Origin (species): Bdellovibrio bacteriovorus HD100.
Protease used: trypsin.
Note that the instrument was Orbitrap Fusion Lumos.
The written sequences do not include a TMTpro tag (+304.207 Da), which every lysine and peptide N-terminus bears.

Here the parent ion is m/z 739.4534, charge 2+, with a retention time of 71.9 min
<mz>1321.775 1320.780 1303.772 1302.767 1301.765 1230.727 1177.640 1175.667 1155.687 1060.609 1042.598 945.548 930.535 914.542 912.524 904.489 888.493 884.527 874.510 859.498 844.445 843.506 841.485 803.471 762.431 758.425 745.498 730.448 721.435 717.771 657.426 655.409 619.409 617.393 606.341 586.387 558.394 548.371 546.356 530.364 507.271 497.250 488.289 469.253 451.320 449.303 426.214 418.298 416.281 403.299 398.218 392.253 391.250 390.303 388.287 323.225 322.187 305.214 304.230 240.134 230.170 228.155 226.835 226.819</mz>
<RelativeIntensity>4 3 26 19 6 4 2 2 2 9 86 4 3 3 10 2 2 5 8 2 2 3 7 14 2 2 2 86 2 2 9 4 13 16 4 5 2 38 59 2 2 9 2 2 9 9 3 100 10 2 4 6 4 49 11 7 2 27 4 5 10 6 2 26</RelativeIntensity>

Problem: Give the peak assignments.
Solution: {"418.298": "b1", "1042.598": "y7-18", "730.448": "parent-18(2+)", "390.303": "a1", "548.371": "y2", "305.214": "tag ion", "619.409": "y3", "912.524": "b6-18", "451.320": "y1", "1060.609": "y7", "874.510": "y5-18", "841.485": "b5-18", "586.387": "b3", "945.548": "y6-18", "655.409": "b4-18", "930.535": "b6", "859.498": "b5", "530.364": "y2-18", "558.394": "a3"}

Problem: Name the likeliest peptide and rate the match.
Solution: IPASWAPK
Reliability: 95%

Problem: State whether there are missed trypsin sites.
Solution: Zero missed sites.